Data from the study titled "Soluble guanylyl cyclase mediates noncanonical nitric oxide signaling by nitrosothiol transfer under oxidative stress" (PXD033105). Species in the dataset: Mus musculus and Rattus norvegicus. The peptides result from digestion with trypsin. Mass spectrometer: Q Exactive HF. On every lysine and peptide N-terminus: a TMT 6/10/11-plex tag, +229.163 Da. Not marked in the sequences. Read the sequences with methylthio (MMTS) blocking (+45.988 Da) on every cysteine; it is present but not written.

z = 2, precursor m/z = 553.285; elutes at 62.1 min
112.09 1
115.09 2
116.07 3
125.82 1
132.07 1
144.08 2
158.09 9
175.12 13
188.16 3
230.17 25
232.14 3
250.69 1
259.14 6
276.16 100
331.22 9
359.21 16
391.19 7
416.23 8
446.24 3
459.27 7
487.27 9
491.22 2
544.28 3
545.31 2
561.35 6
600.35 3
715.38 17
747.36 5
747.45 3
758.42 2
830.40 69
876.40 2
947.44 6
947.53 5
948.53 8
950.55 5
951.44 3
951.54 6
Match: EGALDDTR (99%)
Calculated mass: 1104.5614 Da
Share of listed intensity explained: 82%
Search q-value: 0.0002
From protein: Clusterin (Clu, P05371)
Location: 81-88
Measured neutral mass: 1104.555 Da
Peak annotations: 175.12 y1, 276.16 y2, 391.19 y3, 747.36 y7, 359.21 b1, 416.23 b2, 487.27 b3, 600.35 b4, 715.38 b5, 830.40 b6, 158.09 y1-NH3, 259.14 y2-NH3, 331.22 a1, 459.27 a3, 544.28 precursor-H2O++, 112.09 Imm-R-NH3, 230.17 whole tag